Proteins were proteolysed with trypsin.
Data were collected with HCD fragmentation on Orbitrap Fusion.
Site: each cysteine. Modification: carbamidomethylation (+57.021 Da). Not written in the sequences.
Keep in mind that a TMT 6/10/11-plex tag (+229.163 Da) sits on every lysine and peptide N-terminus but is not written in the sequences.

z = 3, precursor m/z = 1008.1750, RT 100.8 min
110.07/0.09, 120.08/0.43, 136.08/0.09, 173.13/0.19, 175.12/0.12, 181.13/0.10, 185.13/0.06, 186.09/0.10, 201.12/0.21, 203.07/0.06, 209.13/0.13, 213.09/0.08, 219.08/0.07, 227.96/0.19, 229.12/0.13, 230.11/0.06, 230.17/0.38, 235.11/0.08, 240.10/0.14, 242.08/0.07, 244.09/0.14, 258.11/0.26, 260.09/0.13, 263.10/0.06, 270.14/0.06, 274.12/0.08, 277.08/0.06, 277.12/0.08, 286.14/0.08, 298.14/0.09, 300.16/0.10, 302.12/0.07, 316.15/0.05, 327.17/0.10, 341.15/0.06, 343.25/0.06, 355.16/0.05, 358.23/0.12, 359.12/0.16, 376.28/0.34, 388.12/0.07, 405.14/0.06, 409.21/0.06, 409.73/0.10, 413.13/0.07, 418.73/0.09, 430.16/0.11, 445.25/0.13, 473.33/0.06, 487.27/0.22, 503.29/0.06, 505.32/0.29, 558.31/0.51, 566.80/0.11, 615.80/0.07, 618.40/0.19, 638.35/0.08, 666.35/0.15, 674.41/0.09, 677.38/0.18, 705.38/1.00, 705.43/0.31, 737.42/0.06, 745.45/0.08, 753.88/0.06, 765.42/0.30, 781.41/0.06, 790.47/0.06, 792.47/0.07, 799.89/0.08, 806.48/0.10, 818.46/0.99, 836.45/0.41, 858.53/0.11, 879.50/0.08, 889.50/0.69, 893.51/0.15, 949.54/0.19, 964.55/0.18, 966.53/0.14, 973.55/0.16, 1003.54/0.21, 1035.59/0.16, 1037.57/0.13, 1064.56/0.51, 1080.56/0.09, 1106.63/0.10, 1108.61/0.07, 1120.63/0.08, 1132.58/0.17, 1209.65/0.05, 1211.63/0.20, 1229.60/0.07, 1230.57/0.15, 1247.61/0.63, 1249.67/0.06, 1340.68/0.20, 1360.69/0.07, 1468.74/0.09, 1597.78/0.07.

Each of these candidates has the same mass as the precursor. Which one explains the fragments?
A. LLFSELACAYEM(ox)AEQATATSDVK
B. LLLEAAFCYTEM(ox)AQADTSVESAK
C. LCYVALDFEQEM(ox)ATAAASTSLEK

Selected: C, LCYVALDFEQEM(ox)ATAAASTSLEK. For the b and y ions, the match counts are 2 for A, 2 for B and 20 for C.

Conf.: 99%
Peak annotations: 1064.56 [b7+], 120.08 [immonium F], 836.45 [b5+], 230.17 [cleaved tag], 376.28 [y1+], 705.43 [y4+], 765.42 [b4+], 505.32 [y2+], 1340.68 [b9+], 1211.63 [b8+], 618.40 [y3+], 949.54 [b6+], 964.55 [y7+], 1035.59 [y8+], 666.35 [b3+], 893.51 [y6+], 806.48 [y5+], 300.16 [int(ALD)], 1106.63 [y9+], 136.08 [immonium Y], 1468.74 [b10+], 638.35 [a3+], 1597.78 [b11+], 737.42 [a4+], 343.25 [b1+], 503.29 [b2+], 230.11 [int(AAS)], 405.14 [int(QEM(ox))]